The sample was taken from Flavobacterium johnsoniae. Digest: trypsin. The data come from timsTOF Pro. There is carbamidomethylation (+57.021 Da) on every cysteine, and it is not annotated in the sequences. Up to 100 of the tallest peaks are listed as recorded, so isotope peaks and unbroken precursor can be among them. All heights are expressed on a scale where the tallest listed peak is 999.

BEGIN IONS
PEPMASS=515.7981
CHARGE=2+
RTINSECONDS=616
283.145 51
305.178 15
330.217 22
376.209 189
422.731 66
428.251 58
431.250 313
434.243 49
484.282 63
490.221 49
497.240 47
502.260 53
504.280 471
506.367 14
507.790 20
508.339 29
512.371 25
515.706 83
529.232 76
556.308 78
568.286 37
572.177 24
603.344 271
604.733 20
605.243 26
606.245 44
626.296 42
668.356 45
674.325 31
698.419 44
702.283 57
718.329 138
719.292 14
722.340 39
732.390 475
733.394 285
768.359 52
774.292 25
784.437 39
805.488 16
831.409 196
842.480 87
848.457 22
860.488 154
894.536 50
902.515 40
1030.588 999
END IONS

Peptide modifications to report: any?
Modifications to report: none.

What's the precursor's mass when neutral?
It comes to 1029.582 Da, via (m/z − 1.00728) × 2.

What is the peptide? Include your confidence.
GIKEVAGAGTK
P(correct): 99%

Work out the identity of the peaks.
305.178 [y3], 428.251 [b4], 504.280 [y6], 603.344 [y7], 732.390 [y8], 733.394 [y8 iso1], 842.480 [y9-H2O], 860.488 [y9], 1030.588 [precursor]

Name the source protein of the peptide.
Periplasmic beta-glucosidase (SAMN05444388_10454, A0A1M5M5I3), residues 443 to 453 (other genes whose proteins hold it: 1).